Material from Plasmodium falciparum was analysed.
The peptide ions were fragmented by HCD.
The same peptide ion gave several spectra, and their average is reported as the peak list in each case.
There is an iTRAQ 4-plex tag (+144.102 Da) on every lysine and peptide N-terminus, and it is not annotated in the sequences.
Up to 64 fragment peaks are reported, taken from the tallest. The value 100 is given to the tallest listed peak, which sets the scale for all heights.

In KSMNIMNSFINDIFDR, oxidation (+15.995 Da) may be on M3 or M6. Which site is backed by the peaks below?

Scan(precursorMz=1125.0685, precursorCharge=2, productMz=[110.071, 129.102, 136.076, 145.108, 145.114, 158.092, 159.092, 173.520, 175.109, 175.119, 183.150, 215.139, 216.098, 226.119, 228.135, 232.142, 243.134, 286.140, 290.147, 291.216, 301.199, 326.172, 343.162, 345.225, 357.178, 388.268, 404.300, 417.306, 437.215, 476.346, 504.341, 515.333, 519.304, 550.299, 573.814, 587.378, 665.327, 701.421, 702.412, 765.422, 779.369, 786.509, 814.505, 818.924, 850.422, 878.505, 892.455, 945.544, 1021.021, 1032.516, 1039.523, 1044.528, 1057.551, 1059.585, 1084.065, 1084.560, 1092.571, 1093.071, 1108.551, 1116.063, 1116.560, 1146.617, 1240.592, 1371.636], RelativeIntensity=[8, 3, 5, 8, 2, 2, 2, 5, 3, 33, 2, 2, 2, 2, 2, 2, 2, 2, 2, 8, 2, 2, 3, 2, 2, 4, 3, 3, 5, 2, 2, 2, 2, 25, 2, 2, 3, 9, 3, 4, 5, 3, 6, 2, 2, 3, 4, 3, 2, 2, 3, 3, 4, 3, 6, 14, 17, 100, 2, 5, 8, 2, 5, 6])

Looking at b4 at 765.422, b5 at 878.505 and y11 at 1371.636, the match is with M3, not with M6. The site of modification is M3; the peptide is KSM(ox)NIMNSFINDIFDR.

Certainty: firm, 99%
Annotation:
145.108: tag ion
158.092: y1-NH3
175.119: y1
290.147: y2
343.162: internal IND
417.306: b1
437.215: y3
476.346: a2
504.341: b2
550.299: y4
587.378: b3-CH4SO
665.327: y5
701.421: b4-CH4SO
765.422: b4
779.369: y6
814.505: b5-CH4SO
850.422: b12^2
878.505: b5
892.455: y7
945.544: b6-CH4SO
1039.523: y8
1059.585: b7-CH4SO
1093.071: precursor-CH4SO^2
1108.551: y9-H2O
1116.063: precursor-H2O^2
1116.560: precursor-NH3^2
1146.617: b8-CH4SO
1240.592: y10
1371.636: y11